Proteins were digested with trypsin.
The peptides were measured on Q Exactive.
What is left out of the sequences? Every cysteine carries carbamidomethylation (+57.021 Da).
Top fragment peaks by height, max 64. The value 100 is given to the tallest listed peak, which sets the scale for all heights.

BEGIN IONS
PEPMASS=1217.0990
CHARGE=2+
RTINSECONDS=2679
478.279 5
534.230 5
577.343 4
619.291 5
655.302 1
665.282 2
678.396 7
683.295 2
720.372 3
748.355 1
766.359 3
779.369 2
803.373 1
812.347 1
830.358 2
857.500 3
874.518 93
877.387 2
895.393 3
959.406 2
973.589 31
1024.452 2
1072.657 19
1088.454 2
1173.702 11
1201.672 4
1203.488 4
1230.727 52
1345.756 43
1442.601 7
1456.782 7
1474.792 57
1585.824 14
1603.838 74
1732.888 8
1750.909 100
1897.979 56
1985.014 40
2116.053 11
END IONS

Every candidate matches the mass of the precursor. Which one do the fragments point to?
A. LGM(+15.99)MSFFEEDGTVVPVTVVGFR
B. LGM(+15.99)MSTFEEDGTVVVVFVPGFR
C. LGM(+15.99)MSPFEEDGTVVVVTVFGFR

It's A: LGM(+15.99)MSFFEEDGTVVPVTVVGFR.

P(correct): 0.90
Not ruled out: LGMM(+15.99)SFFEEDGTVVPVTVVGFR 0.05
Explained peaks, taking the likeliest candidate: y4 478.279, y5 577.343, y6 678.396, y8 874.518, y9 973.589, y10 1072.657, y11 1173.702, y12 1230.727, y13 1345.756, y14 1474.792, y15 1603.838, y16 1750.909, y17 1897.979, y18 1985.014, y19 2116.053, b6 683.295, b7 830.358, b8 959.406, b9 1088.454, b10 1203.488, y8-NH3 857.500, y14-H2O 1456.782, y15-H2O 1585.824, y16-H2O 1732.888, b6-CH4SO 619.291, b6-H2O 665.282, b7-CH4SO 766.359, b7-H2O 812.347, b9-CH4SO 1024.452, b13-H2O 1442.601, a6 655.302